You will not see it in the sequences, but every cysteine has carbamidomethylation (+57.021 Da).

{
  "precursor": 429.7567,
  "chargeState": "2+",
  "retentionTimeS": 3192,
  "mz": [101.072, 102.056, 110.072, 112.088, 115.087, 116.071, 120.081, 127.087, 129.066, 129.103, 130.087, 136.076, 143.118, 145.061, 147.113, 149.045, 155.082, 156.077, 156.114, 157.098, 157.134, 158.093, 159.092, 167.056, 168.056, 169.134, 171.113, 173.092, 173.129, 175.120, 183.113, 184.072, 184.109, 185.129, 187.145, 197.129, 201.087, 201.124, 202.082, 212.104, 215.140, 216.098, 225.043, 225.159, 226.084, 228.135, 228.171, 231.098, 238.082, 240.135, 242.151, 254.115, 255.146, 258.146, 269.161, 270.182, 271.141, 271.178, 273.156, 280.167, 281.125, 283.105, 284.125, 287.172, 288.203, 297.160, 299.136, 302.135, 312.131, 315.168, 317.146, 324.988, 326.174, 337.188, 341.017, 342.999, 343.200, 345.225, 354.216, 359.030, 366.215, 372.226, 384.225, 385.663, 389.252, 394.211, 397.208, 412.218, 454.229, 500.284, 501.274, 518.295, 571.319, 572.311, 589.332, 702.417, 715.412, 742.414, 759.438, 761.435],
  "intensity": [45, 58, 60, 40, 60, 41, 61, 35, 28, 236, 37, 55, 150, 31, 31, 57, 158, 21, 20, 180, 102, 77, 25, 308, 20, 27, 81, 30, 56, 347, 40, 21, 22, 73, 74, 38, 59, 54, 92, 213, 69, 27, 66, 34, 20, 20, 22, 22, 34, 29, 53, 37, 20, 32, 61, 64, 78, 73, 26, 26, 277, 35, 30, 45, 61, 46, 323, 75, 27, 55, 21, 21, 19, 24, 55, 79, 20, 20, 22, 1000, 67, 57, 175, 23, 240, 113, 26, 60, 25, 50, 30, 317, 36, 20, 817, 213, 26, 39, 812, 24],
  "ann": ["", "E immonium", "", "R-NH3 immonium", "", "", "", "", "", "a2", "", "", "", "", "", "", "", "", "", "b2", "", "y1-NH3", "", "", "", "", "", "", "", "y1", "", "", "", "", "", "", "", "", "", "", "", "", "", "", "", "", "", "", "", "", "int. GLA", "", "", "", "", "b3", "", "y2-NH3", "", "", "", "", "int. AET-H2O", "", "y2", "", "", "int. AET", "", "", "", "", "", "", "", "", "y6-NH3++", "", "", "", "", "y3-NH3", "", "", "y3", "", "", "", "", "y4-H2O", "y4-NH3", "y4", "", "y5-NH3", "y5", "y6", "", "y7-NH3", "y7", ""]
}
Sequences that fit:
- VGLAETIR - confident
Mods: none
Calculated mass: 857.4971 Da
Precursor error: +2.1 ppm
Matched intensity: 42%
Cleavages seen: 7 of 7
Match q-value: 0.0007
From protein: ATP synthase subunit beta, chloroplastic (atpB, P19366)
Observed mass: 857.499 Da
Cleavage: one end was not made by the enzyme
Order not shown by the fragments: none

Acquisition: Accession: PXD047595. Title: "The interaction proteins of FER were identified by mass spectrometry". The biological source of the sample is Arabidopsis thaliana. Proteins were cut into peptides with trypsin. Which instrument and fragmentation? Q Exactive Plus and HCD.